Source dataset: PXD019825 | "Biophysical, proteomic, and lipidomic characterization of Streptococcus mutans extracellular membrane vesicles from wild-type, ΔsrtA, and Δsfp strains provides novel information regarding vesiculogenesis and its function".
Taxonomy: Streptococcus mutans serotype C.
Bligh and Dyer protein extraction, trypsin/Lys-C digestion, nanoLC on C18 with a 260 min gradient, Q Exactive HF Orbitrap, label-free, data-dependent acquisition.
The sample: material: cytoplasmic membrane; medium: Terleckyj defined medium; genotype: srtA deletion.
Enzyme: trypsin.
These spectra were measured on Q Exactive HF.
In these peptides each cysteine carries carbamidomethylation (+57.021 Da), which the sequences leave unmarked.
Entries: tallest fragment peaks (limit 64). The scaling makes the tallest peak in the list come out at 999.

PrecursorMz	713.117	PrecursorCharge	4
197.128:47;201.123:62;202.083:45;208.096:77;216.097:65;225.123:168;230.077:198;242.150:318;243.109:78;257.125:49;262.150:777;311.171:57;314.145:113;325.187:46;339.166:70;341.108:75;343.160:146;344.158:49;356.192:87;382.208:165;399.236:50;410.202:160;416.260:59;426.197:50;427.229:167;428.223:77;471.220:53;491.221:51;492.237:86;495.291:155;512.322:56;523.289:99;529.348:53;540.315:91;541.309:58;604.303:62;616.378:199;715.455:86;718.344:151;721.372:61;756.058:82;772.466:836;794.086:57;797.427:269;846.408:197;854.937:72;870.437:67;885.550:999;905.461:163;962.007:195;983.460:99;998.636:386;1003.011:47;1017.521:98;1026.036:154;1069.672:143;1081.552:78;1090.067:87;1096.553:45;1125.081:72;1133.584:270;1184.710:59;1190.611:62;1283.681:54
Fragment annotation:
ion	m/z
internal LS	201.123
internal ND-CO	202.083
internal SQ	216.097
b2-NH3	225.123
internal ND	230.077
b2	242.150
internal QN	243.109
internal QQ	257.125
y2	262.150
b3-NH3	339.166
internal NDL	343.160
internal SQQ	344.158
b3	356.192
internal LRE	399.236
b4	471.220
y4	491.221
y8++	492.237
y5	604.303
y6	718.344
y19+++	756.058
y13++	797.427
y7	846.408
y14++	854.937
y15++	905.461
y16++	962.007
y8	983.460
y17-NH3++	1017.521
y17++	1026.036
y18-NH3++	1081.552
y18++	1090.067
y9	1096.553
y19-NH3++	1125.081
y19++	1133.584
Leading candidate: LQNDLSQQLTDLREVLHQNLNDSR (99%)
Formula: C118H197N39O43; Share of listed intensity explained: 49%; Bonds covered: 17 of 23; Protein match: DNA recombination protein RmuC (rmuC, A0AAX1K0M4); Location: 67-90; Order not fixed by the main ion series: L1-Q2, L12-V15, N21-D22, S23-R24
Another precursor seems to contribute: LGANAILGVSIAVAR/2 at m/z 712.93, with y4 416.260, b5 427.229, y5 529.348, b6 540.315, y6 616.378, y8 772.466, y9 885.550, y10 998.636, y11 1069.672